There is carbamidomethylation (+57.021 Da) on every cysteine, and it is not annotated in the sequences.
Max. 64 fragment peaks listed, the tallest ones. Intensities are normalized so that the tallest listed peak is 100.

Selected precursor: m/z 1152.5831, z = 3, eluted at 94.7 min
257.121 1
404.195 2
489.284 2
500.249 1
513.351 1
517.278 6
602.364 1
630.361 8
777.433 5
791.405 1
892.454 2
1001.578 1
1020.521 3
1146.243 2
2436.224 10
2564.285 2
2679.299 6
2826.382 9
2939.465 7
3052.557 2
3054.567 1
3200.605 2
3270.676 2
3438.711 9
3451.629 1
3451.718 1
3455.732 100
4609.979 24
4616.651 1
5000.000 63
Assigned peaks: y(4) (513.351) | y(8) (1001.578) | y(13)++ (791.405) | y(22) (2436.224) | y(23) (2564.285) | y(24) (2679.299) | y(25) (2826.382) | y(26) (2939.465) | y(27) (3052.557) | y(29) (3270.676) | b(3) (257.121) | b(4) (404.195) | b(5) (517.278) | b(6) (630.361) | b(7) (777.433) | b(8) (892.454) | b(9) (1020.521) | b(5)-NH3 (500.249) | a(5) (489.284) | a(6) (602.364) | precursor (3455.732)
Interpretation: GQAFIIFDQPDSAAQALTSMQSFPLYDKPLR
Est. probability: 90%
Modifications: none; Monoisotopic mass: 3454.7231 Da; Precursor mass error: +1.3 ppm; Bond coverage: 11 of 30; Observed mass: 3454.727 Da

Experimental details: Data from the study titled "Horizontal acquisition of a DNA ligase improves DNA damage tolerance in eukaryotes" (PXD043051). organism=Adineta vaga. Recorded for this sample: material: whole animal soluble protein extract. Protein cleavage by trypsin. Instrument used: timsTOF Pro.